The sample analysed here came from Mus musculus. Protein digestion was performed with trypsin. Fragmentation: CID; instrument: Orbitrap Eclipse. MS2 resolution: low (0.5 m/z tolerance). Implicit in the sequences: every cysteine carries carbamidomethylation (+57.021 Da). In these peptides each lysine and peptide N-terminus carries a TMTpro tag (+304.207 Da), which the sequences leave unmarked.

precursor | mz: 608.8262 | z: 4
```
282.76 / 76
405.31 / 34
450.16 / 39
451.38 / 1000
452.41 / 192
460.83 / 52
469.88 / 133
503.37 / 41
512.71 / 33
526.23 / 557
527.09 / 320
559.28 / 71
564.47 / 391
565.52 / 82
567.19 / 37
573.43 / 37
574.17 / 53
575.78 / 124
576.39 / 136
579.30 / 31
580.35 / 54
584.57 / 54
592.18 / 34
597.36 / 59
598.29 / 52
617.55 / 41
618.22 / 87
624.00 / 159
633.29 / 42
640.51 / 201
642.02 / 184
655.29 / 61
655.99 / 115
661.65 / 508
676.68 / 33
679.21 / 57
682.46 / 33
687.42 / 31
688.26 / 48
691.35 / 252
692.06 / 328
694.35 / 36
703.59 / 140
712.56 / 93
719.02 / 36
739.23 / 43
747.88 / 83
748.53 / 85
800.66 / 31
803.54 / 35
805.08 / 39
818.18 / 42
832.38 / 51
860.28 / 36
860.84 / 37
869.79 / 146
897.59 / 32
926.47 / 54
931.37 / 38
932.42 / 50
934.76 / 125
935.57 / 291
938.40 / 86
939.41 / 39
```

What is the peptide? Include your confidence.
1. MGFPSNIVDSAAENMIK, probability 0.99

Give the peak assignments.
451.38 [y1], 452.41 [y1 iso1], 469.88 [y5^2+ or b6^2+], 564.47 [y2], 565.52 [y2 iso1], 584.57 [y8^2+], 640.51 [b3], 642.02 [y9^2+], 691.35 [y10^2+], 703.59 [b11-H2O^2+], 712.56 [b11^2+], 747.88 [y11^2+ or b12^2+], 805.08 [y12^2+], 869.79 [b14^2+], 938.40 [b6 or y5]

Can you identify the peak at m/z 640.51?
The signal at m/z 640.51 corresponds to b3, namely the first 3 residues (MGF), charge 1+.

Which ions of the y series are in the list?
y1, y2, y8, y9, y10 and y12.